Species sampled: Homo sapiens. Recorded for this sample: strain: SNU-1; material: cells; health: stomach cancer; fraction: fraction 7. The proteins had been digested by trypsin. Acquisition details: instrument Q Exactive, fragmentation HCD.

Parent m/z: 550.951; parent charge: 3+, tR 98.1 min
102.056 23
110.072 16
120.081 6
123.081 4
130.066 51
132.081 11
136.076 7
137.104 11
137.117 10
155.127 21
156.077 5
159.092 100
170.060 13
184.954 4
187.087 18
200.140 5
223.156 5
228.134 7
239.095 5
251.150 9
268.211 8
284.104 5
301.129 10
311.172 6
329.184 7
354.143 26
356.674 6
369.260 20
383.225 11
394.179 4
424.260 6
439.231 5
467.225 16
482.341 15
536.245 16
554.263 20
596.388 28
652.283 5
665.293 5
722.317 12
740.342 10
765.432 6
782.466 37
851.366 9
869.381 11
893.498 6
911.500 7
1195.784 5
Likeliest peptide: TDHLSWEWNLTIK[+8.0142]
Confidence: 99%
Formula: C70[13C]6H111N17[15N]2O22
Monoisotopic mass: 1649.8293 Da
Matched intensity: 74%
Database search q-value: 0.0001
Protein: Rho GDP-dissociation inhibitor 1 (ARHGDIA, P52565)
Residues: 187-199
Protein's organism: Homo sapiens
Order taken from the database: T1-H3
Fragment matches: 155.127 y1 | 268.211 y2 | 369.260 y3 | 482.341 y4 | 596.388 y5 | 782.466 y6 | 911.500 y7 | 354.143 b3 | 467.225 b4 | 554.263 b5 | 740.342 b6 | 869.381 b7 | 137.117 y1-H2O | 765.432 y6-NH3 | 383.225 y6-NH3^2 | 893.498 y7-H2O | 536.245 b5-H2O | 722.317 b6-H2O | 851.366 b7-H2O | 439.231 a4 | 200.140 NL-CO internal | 223.156 HL-CO internal | 228.134 NL internal | 251.150 HL internal | 301.129 WN internal | 311.172 NLT-H2O internal | 329.184 NLT internal | 102.056 imm E | 110.072 imm H | 159.092 imm W